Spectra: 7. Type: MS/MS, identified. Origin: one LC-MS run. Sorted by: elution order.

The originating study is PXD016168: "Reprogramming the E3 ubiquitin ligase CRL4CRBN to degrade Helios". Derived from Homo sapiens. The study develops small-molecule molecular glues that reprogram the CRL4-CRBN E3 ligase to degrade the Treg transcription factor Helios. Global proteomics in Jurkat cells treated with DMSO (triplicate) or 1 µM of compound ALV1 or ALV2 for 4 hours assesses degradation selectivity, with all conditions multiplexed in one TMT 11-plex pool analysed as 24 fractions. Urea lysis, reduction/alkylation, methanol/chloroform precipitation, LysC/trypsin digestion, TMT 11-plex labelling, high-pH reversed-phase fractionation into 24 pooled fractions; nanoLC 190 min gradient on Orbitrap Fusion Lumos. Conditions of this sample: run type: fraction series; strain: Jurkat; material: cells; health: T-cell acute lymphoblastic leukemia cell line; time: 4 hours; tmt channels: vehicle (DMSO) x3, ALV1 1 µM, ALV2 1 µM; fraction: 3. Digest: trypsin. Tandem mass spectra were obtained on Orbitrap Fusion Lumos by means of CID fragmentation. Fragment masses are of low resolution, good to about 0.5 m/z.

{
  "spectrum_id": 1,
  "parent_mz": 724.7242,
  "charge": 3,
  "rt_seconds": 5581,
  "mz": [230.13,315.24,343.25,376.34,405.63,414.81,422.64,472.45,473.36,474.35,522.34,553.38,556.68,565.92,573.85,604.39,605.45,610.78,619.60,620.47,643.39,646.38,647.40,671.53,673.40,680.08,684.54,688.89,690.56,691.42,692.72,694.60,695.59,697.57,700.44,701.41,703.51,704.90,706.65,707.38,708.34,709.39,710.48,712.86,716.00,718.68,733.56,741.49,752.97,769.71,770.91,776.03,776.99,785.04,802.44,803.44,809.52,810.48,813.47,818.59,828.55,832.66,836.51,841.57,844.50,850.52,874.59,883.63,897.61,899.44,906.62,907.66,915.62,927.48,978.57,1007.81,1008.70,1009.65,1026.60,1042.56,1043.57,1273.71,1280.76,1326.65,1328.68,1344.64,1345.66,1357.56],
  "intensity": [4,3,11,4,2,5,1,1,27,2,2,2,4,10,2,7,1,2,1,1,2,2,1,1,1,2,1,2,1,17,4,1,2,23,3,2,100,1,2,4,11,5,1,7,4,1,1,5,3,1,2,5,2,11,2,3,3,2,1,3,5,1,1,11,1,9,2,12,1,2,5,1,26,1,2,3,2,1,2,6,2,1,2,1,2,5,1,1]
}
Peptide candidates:
1) [TMT6plex]-IPLM[Oxidation]LNDSGSAHSMPK[TMT6plex], probability 0.99
Theoretical neutral mass: 2171.1484 Da
Cleavages seen: 10 of 15
Protein match: Heat shock factor protein 1 (HSF1, Q00613)
Protein positions: 209-224
Protein's organism: Homo sapiens
Fragment annotation:
  376.34 y1 +K[TMT6plex]
  473.36 y2 +P
  604.39 y3 +M
  691.42 y4 +S
  828.55 y5 +H
  414.81 y5^2
  565.92 y9^2
  915.62 y15^2
  343.25 b1 +[TMT6plex]-I
  553.38 b3 +PL
  700.44 b4 +M[Oxidation]
  1042.56 b7 +LND
  1273.71 b10 +SGS
  1344.64 b11 +A
  741.49 b12^2 +H
  785.04 b13^2 +S
  850.52 b14^2 +M
  906.62 y15-18^2
  776.03 b13-18^2
  841.57 b14-18^2
  315.24 a1
  474.35 y2 M+1
  605.45 y3 M+1
  1345.66 b11 M+1

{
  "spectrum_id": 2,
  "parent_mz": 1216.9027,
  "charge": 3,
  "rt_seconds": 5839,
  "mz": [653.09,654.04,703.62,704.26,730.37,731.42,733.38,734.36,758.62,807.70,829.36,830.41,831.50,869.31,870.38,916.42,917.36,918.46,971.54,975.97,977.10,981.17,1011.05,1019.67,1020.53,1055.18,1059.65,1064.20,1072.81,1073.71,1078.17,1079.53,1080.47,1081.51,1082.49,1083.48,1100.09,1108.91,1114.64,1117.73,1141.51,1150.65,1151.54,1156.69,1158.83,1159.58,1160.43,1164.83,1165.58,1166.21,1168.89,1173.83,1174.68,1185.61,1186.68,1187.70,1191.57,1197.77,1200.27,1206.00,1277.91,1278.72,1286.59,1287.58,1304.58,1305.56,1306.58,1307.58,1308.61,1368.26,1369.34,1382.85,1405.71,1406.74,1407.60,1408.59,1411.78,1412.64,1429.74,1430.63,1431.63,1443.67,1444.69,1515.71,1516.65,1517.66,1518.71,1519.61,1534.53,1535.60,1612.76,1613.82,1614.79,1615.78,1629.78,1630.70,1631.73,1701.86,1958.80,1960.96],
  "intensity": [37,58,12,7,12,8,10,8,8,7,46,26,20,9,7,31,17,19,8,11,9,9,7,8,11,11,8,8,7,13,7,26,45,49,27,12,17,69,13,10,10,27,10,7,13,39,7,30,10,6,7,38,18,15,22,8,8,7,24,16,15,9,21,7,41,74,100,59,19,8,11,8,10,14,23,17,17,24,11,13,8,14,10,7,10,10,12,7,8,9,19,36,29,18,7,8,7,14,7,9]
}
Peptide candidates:
1) [TMT6plex]-NGEAEVSPTAGAEAVSGGGSGTGATPGAPLC[Carbamidomethyl]C[Carbamidomethyl]TLC[Carbamidomethyl]R, probability 0.90
Theoretical neutral mass: 3647.6817 Da
Cleavages seen: 13 of 35
Protein match: Interferon regulatory factor 2-binding protein 1 (IRF2BP1, Q8IU81)
Protein positions: 472-507
Protein's organism: Homo sapiens
Fragment annotation:
  869.31 y6
  1079.53 y8 +PL
  1150.65 y9 +A
  1304.58 y11 +PG
  653.09 y11^2
  1405.71 y12 +T
  918.46 y18^2
  1168.89 y24^2
  730.37 b5
  829.36 b6 +V
  916.42 b7 +S
  1114.64 b9 +PT
  1185.61 b10 +A
  1612.76 b15
  1286.59 y11-18
  1059.65 y22-18^2
  1159.58 y24-18^2
  1078.17 b23-18^2
  830.41 b6 M+1
  917.36 b7 M+1
  1151.54 y9 M+1

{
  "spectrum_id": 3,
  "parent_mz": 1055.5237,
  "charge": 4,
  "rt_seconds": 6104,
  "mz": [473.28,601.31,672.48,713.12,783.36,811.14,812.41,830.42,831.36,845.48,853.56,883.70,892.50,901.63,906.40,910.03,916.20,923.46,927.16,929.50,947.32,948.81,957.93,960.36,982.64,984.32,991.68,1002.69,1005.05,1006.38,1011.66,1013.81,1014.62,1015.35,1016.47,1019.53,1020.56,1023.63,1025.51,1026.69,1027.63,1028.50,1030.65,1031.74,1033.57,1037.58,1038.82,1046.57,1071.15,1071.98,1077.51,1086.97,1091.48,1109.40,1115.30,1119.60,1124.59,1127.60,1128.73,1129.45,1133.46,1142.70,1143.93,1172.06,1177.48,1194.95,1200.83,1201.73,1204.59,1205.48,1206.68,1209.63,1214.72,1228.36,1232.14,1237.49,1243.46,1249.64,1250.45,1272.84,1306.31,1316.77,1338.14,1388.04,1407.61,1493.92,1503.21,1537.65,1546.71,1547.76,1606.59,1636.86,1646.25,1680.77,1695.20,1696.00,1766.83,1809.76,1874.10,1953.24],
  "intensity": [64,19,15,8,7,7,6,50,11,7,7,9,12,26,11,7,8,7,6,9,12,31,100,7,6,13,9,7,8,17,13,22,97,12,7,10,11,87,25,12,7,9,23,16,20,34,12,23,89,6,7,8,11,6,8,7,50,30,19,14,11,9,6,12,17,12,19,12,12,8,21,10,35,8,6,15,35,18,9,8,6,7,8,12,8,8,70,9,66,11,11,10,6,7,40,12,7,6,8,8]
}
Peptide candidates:
1) [TMT6plex]-SNQC[Carbamidomethyl]LHLNNDSSTTIIIDSSDETTESPTVGTAQPK[TMT6plex], probability 0.99
Theoretical neutral mass: 4218.0640 Da
Cleavages seen: 14 of 34
Protein match: Zinc fingers and homeoboxes protein 1 (ZHX1, Q9UKY1)
Protein positions: 524-558
Protein's organism: Homo sapiens
Fragment annotation:
  473.28 y2 +PK[TMT6plex]
  601.31 y3 +Q
  830.42 y6 +GTA
  929.50 y7 +V
  1030.65 y8 +T
  1127.60 y9 +P
  1214.72 y10 +S
  982.64 y17^2
  1209.63 y21^2
  901.63 b14^2
  957.93 b15^2 +I
  1014.62 b16^2 +I
  1071.15 b17^2 +I
  1172.06 b19^2 +DS
  1388.04 b23^2
  1503.21 b25^2 +TE
  1546.71 b26^2 +S
  1646.25 b28^2 +PT
  1695.20 b29^2 +V
  1809.76 b32^2 +GTA
  1874.10 b33^2 +Q
  812.41 y6-18
  1407.61 b10-18
  1119.60 b18-18^2
  1206.68 b20-18^2
  1537.65 b26-18^2
  1636.86 b28-18^2
  672.48 y4 or y11^2
  831.36 y6 M+1
  1031.74 y8 M+1

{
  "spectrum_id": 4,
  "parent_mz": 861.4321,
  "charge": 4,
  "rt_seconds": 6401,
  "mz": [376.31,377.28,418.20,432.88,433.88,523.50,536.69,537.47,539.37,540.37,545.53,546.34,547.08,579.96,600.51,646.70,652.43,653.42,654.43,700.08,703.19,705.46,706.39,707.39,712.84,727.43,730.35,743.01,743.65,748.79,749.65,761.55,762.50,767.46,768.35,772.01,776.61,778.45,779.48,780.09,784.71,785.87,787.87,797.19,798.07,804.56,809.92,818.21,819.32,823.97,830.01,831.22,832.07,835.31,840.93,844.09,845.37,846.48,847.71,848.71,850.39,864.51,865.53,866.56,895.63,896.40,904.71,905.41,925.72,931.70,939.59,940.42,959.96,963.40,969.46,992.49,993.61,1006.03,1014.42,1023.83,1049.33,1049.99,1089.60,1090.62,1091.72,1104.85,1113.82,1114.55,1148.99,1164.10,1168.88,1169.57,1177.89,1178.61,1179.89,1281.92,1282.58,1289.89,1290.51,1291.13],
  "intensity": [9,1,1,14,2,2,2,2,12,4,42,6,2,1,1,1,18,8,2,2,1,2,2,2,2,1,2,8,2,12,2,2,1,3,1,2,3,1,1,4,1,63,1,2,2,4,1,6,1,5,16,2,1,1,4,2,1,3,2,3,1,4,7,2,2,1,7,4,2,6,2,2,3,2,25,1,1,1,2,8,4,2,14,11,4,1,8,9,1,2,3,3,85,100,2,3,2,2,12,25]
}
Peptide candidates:
1) [TMT6plex]-GFHTEEDIGGLHATIEC[Carbamidomethyl]EQPQPDLYK[TMT6plex], probability 0.99
Theoretical neutral mass: 3441.6917 Da
Cleavages seen: 10 of 25
Protein match: Phospholipid-transporting ATPase IH (ATP11A, P98196)
Protein positions: 200-225
Protein's organism: Homo sapiens
Fragment annotation:
  376.31 y1 +K[TMT6plex]
  539.37 y2 +Y
  652.43 y3 +L
  767.46 y4 +D
  864.51 y5 +P
  432.88 y5^2
  1089.60 y7 +PQ
  545.53 y7^2
  1114.55 y17^2
  904.71 b15^2
  969.46 b16^2 +E
  1113.82 b18^2 +C[Carbamidomethyl]E
  1177.89 b19^2 +Q
  1290.51 b21^2 +PQ
  846.48 y5-18
  377.28 y1 M+1
  540.37 y2 M+1
  653.42 y3 M+1
  768.35 y4 M+1
  1090.62 y7 M+1

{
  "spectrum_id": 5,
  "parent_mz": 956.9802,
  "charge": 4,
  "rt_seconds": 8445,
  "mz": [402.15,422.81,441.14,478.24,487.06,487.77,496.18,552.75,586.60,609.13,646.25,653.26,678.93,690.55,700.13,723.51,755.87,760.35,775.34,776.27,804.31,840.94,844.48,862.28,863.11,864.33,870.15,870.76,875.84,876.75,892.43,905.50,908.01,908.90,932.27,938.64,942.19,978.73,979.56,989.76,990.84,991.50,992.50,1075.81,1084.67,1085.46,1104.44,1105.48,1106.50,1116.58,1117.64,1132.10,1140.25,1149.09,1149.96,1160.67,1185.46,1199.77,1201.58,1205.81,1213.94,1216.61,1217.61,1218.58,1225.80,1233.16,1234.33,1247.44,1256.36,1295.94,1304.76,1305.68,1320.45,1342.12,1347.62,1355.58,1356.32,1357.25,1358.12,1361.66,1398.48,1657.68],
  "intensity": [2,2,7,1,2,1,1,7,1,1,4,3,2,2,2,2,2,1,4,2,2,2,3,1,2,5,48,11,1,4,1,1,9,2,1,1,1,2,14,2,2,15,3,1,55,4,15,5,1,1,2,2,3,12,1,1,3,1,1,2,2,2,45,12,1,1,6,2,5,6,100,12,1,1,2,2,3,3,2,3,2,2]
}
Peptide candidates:
1) [TMT6plex]-ETGEESEIIPTLEPLPPHEVPGHQSVFMNEPR, probability 0.98
Theoretical neutral mass: 3823.8930 Da
Cleavages seen: 6 of 31
Protein match: Cleavage and polyadenylation specificity factor subunit 2 (CPSF2, Q9P2I0)
Protein positions: 689-720
Protein's organism: Homo sapiens
Fragment annotation:
  1084.67 y19^2
  1149.09 y20^2 +E
  1256.36 y22^2 +TL
  1304.76 y23^2 +P
  870.15 y23^3
  1361.66 y24^2 +I
  908.01 y24^3
  991.50 b7
  1104.44 b8 +I
  552.75 b8^2
  1217.61 b9 +I
  979.56 y17^2 or y8
  992.50 b7 M+1
  1105.48 b8 M+1
  1218.58 b9 M+1

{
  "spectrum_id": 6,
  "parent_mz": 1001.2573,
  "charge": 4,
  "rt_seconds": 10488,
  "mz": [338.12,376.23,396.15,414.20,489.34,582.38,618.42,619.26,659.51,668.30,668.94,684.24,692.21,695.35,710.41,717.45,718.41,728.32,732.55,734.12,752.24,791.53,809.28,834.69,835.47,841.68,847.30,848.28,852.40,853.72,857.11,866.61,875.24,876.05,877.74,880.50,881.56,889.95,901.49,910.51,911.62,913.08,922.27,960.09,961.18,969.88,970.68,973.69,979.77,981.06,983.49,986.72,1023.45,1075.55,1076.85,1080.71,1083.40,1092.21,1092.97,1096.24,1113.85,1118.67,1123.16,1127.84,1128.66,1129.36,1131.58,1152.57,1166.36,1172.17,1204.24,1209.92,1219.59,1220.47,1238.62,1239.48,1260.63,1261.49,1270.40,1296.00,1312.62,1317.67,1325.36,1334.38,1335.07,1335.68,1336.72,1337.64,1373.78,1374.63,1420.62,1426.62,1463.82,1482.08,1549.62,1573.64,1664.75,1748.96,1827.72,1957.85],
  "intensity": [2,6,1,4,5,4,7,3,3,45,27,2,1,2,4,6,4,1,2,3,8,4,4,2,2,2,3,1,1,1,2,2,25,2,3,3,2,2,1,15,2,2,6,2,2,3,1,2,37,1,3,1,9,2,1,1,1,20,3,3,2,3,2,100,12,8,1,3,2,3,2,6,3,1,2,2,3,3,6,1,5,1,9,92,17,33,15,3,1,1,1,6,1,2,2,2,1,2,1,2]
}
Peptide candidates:
1) [TMT6plex]-LGSHPLLFSGEVDC[Carbamidomethyl]TDPQAPSTQPPTC[Carbamidomethyl]YVELK[TMT6plex], probability 0.99
Theoretical neutral mass: 4000.9956 Da
Cleavages seen: 13 of 31
Protein match: Decapping and exoribonuclease protein (DXO, O77932)
Protein positions: 224-255
Protein's organism: Homo sapiens
Fragment annotation:
  376.23 y1 +K[TMT6plex]
  489.34 y2 +L
  618.42 y3 +E
  717.45 y4 +V
  880.50 y5 +Y
  1335.68 y9
  668.30 y9^2
  732.55 y10^2 +Q
  1748.96 y13 +PST
  875.24 y13^2
  910.51 y14^2 +A
  734.12 b12^2
  791.53 b13^2 +D
  979.77 b16^2 +C[Carbamidomethyl]TD
  1092.21 b18^2 +PQ
  1127.84 b19^2 +A
  1219.59 b21^2 +PS
  1334.38 b23^2 +TQ
  1118.67 b19-18^2
  1325.36 b23-18^2
  1023.45 y16^2 or y6-17
  619.26 y3 M+1
  718.41 y4 M+1
  881.56 y5 M+1
  1336.72 y9 M+1

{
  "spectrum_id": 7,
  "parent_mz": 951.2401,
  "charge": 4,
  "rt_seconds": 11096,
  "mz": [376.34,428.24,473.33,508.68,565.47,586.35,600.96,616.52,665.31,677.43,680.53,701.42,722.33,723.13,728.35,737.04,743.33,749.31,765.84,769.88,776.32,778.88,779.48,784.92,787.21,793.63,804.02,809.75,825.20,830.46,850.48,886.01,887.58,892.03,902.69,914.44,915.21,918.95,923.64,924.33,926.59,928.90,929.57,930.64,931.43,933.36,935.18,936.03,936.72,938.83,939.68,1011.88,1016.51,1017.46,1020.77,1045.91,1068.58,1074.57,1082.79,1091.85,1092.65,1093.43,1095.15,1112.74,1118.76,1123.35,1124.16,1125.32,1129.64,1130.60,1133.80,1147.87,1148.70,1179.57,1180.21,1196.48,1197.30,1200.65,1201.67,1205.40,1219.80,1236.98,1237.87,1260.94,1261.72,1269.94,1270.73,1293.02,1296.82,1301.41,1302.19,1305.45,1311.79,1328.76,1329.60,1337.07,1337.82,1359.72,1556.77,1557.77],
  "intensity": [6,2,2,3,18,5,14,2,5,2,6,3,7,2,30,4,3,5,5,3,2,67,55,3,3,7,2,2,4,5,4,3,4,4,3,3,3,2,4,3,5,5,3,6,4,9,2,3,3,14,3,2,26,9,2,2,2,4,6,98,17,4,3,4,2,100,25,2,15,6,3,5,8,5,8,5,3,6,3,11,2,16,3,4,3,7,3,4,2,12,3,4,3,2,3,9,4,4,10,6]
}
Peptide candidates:
1) [TMT6plex]-GEAVDEGEIAENLPEQEILIQSVC[Carbamidomethyl]ETM[Oxidation]VPK[TMT6plex], probability 0.90
Theoretical neutral mass: 3800.9106 Da
Cleavages seen: 11 of 29
Protein match: Cytoplasmic dynein 1 heavy chain 1 (DYNC1H1, Q14204)
Protein positions: 2119-2148
Protein's organism: Homo sapiens
Fragment annotation:
  376.34 y1 +K[TMT6plex]
  473.33 y2 +P
  1123.35 y17^2
  1180.21 y18^2 +L
  1236.98 y19^2 +N
  1337.07 y21^2 +AE
  586.35 b4
  830.46 b6 +DE
  887.58 b7 +G
  1016.51 b8 +E
  1129.64 b9 +I
  565.47 b9^2
  1200.65 b10 +A
  600.96 b10^2
  1329.60 b11 +E
  1556.77 b13 +NL
  778.88 b13^2
  1017.46 b8 M+1
  1130.60 b9 M+1
  1201.67 b10 M+1
  1557.77 b13 M+1